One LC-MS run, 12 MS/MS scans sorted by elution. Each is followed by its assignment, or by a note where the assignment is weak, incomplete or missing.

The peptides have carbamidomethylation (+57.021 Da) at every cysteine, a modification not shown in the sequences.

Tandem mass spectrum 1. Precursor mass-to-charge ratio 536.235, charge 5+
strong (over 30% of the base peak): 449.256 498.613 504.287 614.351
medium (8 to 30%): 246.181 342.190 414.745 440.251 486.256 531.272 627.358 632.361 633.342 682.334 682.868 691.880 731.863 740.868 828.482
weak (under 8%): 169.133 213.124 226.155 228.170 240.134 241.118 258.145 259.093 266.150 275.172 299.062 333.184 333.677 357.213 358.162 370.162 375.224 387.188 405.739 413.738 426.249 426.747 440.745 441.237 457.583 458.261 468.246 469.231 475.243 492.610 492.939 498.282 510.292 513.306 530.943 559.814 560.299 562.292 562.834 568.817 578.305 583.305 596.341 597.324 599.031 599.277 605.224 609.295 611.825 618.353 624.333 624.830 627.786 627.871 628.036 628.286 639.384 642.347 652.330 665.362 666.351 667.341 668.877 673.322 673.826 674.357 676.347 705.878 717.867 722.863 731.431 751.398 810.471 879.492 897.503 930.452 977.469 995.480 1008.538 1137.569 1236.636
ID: unidentified

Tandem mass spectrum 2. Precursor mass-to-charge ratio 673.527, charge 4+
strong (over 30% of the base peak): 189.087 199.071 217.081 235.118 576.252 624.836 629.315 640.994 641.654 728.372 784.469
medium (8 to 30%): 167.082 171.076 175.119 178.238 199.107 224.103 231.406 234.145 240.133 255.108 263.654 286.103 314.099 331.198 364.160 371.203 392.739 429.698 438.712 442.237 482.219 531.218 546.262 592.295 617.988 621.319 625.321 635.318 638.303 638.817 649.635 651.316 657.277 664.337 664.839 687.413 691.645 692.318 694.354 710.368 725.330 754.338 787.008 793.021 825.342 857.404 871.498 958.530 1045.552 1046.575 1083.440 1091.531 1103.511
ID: unidentified

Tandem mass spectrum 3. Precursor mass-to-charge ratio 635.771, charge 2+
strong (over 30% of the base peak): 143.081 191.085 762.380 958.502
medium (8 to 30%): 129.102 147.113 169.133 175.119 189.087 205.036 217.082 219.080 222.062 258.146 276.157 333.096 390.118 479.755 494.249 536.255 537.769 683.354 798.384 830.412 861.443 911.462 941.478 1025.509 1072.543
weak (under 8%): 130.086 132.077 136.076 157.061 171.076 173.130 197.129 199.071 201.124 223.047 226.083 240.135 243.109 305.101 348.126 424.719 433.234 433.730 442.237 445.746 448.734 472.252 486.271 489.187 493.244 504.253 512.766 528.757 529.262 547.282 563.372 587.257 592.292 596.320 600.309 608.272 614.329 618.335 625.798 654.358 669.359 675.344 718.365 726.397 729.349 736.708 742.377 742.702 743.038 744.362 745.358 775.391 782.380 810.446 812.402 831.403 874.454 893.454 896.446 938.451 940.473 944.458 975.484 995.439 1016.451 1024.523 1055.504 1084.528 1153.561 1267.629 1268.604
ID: not identified

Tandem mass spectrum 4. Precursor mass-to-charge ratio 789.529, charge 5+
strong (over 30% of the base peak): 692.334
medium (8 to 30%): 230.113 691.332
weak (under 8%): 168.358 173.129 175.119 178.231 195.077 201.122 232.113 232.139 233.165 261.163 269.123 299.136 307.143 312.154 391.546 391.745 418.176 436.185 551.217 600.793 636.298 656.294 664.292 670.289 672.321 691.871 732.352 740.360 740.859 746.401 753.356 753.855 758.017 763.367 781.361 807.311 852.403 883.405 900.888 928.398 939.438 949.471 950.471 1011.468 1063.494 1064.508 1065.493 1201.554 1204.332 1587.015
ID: no confident match

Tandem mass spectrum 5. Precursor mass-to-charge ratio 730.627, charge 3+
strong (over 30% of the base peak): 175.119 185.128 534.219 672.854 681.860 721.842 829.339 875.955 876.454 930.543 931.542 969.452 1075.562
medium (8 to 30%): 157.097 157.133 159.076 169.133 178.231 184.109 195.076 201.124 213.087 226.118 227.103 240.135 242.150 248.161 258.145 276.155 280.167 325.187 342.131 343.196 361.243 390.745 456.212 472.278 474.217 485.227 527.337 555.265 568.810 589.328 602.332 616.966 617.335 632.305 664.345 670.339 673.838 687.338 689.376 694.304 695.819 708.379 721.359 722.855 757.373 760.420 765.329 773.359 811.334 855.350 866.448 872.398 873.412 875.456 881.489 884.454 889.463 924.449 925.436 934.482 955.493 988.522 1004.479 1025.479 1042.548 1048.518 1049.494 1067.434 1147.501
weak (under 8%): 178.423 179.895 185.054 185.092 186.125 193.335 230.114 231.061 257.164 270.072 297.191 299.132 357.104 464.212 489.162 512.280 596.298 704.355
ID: ASLS[Phospho]PM[Oxidation]DEPVPDSES[Phospho]PVEK
Confidence: 0.80
Runners-up: ASLS[Phospho]PM[Oxidation]DEPVPDS[Phospho]ESPVEK - 0.10
Localization is not certain.
Species: Mus musculus
Interpreted peaks for the leading candidate: 969.452 = y9-H3PO4, 829.339 = b8-H3PO4, 534.219 = y9²⁺, 1067.434 = y9, 872.398 = y8-H3PO4, 472.278 = y4, 757.373 = y7-H3PO4, 485.227 = y9-H3PO4²⁺, 159.076 = b2, 855.350 = y7, 670.339 = y6-H3PO4, 276.155 = y2, 258.145 = y2-H2O

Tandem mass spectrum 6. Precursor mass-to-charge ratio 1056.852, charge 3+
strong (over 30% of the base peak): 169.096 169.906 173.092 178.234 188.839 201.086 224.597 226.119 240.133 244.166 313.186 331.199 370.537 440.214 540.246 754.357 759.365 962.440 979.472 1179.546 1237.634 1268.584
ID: none found

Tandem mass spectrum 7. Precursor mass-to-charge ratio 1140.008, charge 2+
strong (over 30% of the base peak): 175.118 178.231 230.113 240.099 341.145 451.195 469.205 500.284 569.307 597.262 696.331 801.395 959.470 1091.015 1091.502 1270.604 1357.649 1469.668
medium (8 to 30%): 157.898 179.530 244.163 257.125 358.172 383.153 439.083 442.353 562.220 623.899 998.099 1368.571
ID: [Gln->pyro-Glu]-QQTQQVQSPVDSATMS[Phospho]PVER
Confidence: 0.98
Runners-up: nothing close
Modifications: cyclisation to pyroglutamate on the N-terminus and phosphorylation on S16
Bond coverage: 8 of 19
Species: Mus musculus
Interpreted peaks: 500.284 = y4, 597.262 = b5, 1270.604 = y12-H3PO4, 1091.015 = p-H3PO4²⁺, 696.331 = b6, 469.205 = b4, 230.113 = internal QT, 175.118 = y1, 1357.649 = y13-H3PO4, 959.470 = y9-H3PO4, 341.145 = b3, 569.307 = y5-H3PO4, 451.195 = b4-H2O, 240.099 = b2, 801.395 = y7-H3PO4, 1368.571 = y12, 358.172 = internal QTQ, 257.125 = internal QQ

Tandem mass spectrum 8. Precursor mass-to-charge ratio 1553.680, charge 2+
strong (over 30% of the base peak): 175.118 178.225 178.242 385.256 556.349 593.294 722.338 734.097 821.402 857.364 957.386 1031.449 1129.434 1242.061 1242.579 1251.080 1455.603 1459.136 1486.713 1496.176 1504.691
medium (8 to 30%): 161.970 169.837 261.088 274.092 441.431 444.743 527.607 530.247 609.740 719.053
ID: KYSDVEVPASVTGHSFASDGDSGTCS[Phospho]PLR
Confidence: 0.80
Runners-up: KYSDVEVPASVTGHSFASDGDSGT[Phospho]CSPLR - 0.05
Localization is not certain.
Species: Mus musculus
Interpreted peaks for the leading candidate: 821.402 = b7, 385.256 = y3, 1504.691 = p-H3PO4²⁺, 722.338 = b6, 1129.434 = y10, 957.386 = y8, 1031.449 = y10-H3PO4, 593.294 = b5, 175.118 = y1

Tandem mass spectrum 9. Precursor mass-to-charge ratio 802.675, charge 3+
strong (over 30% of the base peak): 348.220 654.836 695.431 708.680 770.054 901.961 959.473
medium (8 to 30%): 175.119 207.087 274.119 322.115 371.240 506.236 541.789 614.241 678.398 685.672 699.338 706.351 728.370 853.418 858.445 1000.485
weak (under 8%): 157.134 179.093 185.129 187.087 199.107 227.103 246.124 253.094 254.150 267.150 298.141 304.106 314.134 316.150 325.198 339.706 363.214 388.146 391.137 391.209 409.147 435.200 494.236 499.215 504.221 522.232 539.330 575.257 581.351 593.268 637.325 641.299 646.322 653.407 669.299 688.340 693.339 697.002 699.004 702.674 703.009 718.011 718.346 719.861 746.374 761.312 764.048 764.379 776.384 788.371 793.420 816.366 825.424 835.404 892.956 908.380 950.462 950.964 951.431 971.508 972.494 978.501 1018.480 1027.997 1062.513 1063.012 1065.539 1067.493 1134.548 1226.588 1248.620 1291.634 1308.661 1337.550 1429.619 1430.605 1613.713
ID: unassigned

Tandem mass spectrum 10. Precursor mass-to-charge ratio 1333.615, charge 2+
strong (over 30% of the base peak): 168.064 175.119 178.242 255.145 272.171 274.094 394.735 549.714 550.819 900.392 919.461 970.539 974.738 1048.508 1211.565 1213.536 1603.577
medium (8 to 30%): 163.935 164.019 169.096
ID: no confident match

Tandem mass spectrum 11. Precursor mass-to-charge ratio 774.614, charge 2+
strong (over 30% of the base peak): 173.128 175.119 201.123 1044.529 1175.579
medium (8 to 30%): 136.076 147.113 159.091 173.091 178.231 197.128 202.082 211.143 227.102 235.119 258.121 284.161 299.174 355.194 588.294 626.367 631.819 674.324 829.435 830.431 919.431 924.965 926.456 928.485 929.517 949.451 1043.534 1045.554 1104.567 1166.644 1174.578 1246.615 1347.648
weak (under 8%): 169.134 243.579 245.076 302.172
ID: no peptide assigned

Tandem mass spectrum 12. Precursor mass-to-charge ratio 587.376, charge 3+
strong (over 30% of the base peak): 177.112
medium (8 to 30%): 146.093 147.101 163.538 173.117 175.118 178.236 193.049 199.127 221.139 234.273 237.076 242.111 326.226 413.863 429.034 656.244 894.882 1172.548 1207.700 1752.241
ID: unassigned

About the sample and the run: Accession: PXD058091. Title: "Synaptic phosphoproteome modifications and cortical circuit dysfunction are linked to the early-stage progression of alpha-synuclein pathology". Source organism: Mus musculus. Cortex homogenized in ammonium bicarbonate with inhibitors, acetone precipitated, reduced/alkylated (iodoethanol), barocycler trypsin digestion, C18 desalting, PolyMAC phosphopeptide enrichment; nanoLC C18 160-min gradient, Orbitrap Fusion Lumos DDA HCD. Sample details: strain: C57; material: sensorimotor cortex homogenate; treatment: alpha-synuclein preformed fibrils; time: 3 months post-injection; extract: phosphopeptide enrichment (PolyMAC). Digestion enzyme: trypsin. Fragmentation was carried out by HCD, with Orbitrap Fusion Lumos as the instrument.